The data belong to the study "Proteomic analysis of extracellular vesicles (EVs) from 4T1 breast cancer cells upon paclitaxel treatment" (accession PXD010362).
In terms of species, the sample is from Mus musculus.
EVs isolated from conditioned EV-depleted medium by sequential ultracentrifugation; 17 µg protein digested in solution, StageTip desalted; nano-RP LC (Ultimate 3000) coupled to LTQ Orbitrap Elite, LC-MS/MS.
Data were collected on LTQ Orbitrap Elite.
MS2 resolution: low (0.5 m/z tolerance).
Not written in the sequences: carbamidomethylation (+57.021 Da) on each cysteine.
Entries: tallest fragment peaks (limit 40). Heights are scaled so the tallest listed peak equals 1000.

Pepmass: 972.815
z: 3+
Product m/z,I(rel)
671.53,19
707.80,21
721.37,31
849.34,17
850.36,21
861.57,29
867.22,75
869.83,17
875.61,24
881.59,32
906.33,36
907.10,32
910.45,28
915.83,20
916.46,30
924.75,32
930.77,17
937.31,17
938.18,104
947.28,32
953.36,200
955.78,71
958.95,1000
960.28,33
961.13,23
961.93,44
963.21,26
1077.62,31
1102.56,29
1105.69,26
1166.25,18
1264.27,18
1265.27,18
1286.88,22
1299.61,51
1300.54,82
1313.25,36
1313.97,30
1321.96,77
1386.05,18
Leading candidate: not identified